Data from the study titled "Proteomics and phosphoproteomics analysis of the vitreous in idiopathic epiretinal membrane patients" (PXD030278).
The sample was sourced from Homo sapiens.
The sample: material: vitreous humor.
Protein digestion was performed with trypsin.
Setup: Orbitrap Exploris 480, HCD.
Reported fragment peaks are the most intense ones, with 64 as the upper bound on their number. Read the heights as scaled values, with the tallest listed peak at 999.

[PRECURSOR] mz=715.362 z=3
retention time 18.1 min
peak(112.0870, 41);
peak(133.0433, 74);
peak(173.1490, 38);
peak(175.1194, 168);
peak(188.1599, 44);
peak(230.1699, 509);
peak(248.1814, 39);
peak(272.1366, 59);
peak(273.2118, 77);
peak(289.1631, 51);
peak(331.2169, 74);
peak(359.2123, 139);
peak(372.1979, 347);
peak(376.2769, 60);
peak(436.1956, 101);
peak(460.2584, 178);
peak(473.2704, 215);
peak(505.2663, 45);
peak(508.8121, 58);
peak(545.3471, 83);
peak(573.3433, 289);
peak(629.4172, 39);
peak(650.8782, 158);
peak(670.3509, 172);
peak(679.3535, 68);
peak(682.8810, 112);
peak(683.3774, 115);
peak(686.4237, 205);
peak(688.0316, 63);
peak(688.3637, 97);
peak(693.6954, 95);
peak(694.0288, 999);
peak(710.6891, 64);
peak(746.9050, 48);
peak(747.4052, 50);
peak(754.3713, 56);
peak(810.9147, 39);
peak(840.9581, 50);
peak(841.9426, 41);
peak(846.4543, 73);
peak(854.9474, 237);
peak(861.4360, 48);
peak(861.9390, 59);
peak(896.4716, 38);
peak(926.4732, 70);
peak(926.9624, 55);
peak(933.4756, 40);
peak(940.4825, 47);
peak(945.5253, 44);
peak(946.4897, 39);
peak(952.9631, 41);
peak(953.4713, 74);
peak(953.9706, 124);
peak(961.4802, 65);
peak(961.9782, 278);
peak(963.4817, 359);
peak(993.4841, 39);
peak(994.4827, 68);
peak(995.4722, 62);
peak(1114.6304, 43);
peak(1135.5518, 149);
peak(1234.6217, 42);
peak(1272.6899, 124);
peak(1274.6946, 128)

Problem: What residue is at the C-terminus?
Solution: It is arginine (R).

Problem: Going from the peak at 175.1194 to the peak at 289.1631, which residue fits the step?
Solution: Peak-to-peak difference 114.0437; matches asparagine (N), residue mass 114.0429.

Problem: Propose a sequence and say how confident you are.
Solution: (tmt)-ETILC(cam)SSDK(tmt)TDM(ox)NR (confident, 99%)

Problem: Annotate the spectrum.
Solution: 112.09 (Imm-R-NH3) | 133.04 (Imm-C(cam)) | 175.12 (y1) | 230.17 (whole tag) | 272.14 (y2-NH3) | 289.16 (y2) | 331.22 (a1) | 359.21 (b1) | 372.20 (y3-CH4SO) | 436.20 (y3) | 460.26 (b2) | 473.27 (y6-CH4SO++) | 505.27 (y6++) | 545.35 (a3) | 573.34 (b3) | 686.42 (b4) | 694.03 (precursor-CH4SO+++) | 746.91 (b9++) | 747.41 (b9++ 13C) | 846.45 (b5) | 854.95 (b11++) | 933.48 (b6) | 945.53 (y6-CH4SO) | 1135.55 (b8) | 1234.62 (y9-CH4SO)

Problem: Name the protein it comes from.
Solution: Calsyntenin-1 (CLSTN1, O94985), residues 402 to 415.